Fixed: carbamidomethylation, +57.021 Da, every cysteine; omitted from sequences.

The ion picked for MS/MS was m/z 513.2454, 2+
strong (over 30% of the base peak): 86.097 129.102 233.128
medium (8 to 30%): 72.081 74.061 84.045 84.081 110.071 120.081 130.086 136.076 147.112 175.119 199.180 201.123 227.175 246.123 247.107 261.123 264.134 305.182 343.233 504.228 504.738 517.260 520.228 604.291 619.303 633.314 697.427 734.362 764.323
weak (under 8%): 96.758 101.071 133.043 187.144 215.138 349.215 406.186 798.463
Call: QYTLNACR, 0.99
PTMs: only the fixed ones
Chemical formula: C42H68N14O14S
Monoisotopic mass: 1024.4760 Da
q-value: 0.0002
Neutral mass: 1024.476 Da
Fragment assignments: immonium T at 74.061; immonium Q-NH3 at 84.045; immonium L/I at 86.097; a(1) at 101.071; immonium C(cam) at 133.043; immonium Y at 136.076; y(1) at 175.119; a(2) at 264.134; y(3) at 406.186; prec-NH3++ at 504.738; y(4) at 520.228; y(5) at 633.314; y(6) at 734.362

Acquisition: Sample: Trichoplax sp. H2. Sample details: material: whole animals. The protein sample was treated with trypsin for digestion. Mass spectrometer Q Exactive, fragmentation HCD.